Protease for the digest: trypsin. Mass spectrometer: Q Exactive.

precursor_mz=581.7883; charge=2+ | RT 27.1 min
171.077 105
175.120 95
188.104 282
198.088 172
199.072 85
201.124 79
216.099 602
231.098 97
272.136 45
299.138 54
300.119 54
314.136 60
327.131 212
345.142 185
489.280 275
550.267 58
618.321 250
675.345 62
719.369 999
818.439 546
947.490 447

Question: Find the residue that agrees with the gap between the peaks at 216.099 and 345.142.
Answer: The two peaks differ by 129.043; this matches glutamate (E), residue mass 129.043.

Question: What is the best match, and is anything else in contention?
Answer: NTEVTETVNR
Reliability: high, 99%
Could also be: n/a

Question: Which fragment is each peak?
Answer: 719.369 -> y6; 216.099 -> b2; 818.439 -> y7; 947.490 -> y8; 188.104 -> a2; 489.280 -> y4; 618.321 -> y5; 327.131 -> b3-H2O; 345.142 -> b3; 198.088 -> b2-H2O; 231.098 -> int TE; 175.120 -> y1; 199.072 -> b2-NH3; 201.124 -> int VT; 272.136 -> y2-NH3

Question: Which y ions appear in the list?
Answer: y1, y4, y5, y6, y7 and y8.

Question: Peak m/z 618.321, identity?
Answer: You are looking at y5 at m/z 618.321, which corresponds to the last 5 residues (ETVNR), charge 1+.

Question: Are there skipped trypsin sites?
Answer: Zero.